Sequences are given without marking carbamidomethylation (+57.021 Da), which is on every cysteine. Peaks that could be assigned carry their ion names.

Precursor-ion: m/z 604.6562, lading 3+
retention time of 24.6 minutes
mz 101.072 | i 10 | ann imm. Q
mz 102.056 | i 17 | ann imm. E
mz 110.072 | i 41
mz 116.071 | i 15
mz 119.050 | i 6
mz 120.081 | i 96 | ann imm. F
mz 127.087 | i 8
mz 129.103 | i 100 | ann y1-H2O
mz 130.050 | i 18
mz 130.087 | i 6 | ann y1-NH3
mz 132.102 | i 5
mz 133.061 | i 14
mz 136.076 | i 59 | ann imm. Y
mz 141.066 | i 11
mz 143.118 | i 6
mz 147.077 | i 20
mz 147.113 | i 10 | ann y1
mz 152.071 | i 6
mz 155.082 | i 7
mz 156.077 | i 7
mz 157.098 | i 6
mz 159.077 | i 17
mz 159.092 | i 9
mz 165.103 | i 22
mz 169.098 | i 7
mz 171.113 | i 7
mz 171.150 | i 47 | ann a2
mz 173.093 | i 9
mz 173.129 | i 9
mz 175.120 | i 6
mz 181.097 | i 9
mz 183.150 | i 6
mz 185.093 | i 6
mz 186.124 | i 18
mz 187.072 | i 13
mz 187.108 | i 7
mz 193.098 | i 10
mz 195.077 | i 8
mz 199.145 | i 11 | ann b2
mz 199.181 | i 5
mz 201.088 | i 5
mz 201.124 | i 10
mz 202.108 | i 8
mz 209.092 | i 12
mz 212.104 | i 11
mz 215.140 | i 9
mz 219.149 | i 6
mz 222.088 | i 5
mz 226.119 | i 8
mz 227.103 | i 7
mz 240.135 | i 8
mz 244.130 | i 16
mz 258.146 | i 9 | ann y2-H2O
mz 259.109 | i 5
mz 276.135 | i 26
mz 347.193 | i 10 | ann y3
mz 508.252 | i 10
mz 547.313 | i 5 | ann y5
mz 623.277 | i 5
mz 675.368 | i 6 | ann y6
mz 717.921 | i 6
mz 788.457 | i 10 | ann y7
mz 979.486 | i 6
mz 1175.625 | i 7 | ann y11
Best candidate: VVFQYSDGKLQTVAEK
Estimated confidence: 90%
Mods: none
Elemental formula: C82H130N20O26
Calculated monoisotopic mass: 1810.9465 Da
Precursor mass error: +0.1 ppm
Explained intensity: 45%
Protein: DNA damage-binding protein 1 (DDB1, Q16531)
Protein positions: 849-864
Measured neutral mass: 1810.947 Da

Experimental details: The sample originates from Homo sapiens. Recorded for this sample: strain: EBV-transformed B-lymphoblastoid cell line; material: cells; medium: RPMI with 10% fetal calf serum; extract: HLA-DQ bound peptides, anti-DQ affinity purification and acid elution; method: nano-LC C18, Q Exactive data-dependent acquisition, positive mode. For these spectra the fragmentation method was HCD.